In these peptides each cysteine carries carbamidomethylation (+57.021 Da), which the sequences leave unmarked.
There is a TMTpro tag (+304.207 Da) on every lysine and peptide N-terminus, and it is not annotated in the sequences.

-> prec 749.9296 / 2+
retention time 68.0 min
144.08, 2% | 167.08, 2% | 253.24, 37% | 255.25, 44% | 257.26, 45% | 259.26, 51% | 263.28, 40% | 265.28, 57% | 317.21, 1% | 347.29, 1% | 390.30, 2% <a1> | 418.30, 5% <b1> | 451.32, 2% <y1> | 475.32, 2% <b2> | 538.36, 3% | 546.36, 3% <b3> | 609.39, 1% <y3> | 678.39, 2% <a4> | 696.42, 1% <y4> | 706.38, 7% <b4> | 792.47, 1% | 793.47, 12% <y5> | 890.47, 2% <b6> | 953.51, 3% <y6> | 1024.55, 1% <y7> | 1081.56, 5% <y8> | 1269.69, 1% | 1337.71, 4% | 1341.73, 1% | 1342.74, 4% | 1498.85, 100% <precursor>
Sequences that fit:
* IGACPSASK (0.90)
Theoretical neutral mass: 1497.8470 Da
Matched intensity: 33%
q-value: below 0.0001
Residues the ladder does not order: A7-S8

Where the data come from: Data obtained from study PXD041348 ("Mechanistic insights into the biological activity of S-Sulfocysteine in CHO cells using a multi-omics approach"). The sample was taken from Cricetulus griseus. Experimental condition: run type: fraction series; strain: CHO-K1 GS; material: cells; extract: tryptic peptides, high pH reversed-phase fraction; fraction: fraction 3. The proteins underwent trypsin digestion. Acquisition instrument: timsTOF Pro.